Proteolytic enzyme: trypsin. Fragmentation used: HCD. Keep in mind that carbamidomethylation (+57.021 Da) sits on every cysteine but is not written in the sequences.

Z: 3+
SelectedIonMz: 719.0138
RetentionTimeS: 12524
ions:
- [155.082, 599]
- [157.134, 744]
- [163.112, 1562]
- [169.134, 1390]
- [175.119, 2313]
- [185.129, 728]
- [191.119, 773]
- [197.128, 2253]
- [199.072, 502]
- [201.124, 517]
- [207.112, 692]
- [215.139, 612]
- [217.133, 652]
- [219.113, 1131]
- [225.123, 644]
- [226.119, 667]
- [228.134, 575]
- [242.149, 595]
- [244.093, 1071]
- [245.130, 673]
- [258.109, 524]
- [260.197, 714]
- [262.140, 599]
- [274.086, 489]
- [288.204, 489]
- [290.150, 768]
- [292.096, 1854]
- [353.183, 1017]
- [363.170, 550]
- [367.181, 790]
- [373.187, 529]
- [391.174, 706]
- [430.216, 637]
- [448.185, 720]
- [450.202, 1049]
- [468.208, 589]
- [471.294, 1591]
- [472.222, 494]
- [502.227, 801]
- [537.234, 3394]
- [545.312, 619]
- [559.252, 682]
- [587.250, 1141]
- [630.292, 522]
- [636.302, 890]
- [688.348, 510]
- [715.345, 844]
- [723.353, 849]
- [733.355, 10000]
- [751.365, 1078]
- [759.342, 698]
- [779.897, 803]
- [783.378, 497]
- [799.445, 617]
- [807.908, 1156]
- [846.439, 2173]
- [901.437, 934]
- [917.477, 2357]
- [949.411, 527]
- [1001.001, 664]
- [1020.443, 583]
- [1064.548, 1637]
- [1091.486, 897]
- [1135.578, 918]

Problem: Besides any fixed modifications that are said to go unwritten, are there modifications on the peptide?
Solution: Yes, this peptide carries oxidation on M3.

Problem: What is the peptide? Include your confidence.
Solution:
* GSM(+15.99)VGPFQEAAFALPVSGMDK, confident, 99%

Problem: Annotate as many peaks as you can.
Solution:
- internal GP, 155.08
- internal AL-CO, 157.13
- internal PV-CO, 169.13
- internal AL, 185.13
- internal AF-CO, 191.12
- internal PV, 197.13
- internal PF-CO, 217.13
- internal AF, 219.11
- internal PF, 245.13
- internal QE, 258.11
- y2, 262.14
- b3-H2O, 274.09
- internal AAF, 290.15
- b3, 292.10
- y7^2+, 367.18
- internal PFQ, 373.19
- b5, 448.19
- y4, 450.20
- internal PVSGM, 472.22
- internal PFQE, 502.23
- y5, 537.23
- internal PVSGMD, 587.25
- y6, 636.30
- y7-H2O, 715.35
- y14-H2O^2+, 723.35
- y7, 733.36
- y8, 846.44
- y9, 917.48
- b9, 949.41
- b10, 1020.44
- y10, 1064.55
- b11, 1091.49
- y11, 1135.58

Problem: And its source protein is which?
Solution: Peptidyl-prolyl cis-trans isomerase NIMA-interacting 4 (PIN4, Q9Y237), residues 88 to 108.

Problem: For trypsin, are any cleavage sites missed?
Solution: The peptide contains none.

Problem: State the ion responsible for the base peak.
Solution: The ion at m/z 733.355 is y7, corresponding to the last 7 residues (PVSGMDK), charge 1+.